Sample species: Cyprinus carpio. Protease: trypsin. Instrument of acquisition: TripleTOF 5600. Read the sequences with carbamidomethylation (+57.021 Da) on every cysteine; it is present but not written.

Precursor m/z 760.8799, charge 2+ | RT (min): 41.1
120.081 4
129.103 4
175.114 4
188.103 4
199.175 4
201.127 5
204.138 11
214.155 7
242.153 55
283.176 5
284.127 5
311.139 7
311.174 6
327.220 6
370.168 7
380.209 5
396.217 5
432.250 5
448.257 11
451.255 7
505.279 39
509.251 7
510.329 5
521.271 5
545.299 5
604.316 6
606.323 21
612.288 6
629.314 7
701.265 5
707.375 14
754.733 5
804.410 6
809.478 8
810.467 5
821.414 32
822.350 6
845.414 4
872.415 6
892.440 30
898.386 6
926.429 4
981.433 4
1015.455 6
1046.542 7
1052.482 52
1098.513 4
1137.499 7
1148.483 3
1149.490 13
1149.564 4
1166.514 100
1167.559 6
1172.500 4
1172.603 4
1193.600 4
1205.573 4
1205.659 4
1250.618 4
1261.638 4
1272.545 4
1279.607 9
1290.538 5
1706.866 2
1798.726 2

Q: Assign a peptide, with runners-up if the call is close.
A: GALINCANTTGPFGK - near certain

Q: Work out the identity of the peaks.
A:
y4	448.257
y5	505.279
y6	606.323
y7	707.375
y8	821.414
y9	892.440
y10	1052.482
y11	1166.514
y12	1279.607
b3	242.153
b6	629.314
y1-H2O	129.103
y11-NH3	1149.490
b6-NH3	612.288
a3	214.155
imm(F)	120.081

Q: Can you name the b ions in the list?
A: b3 and b6.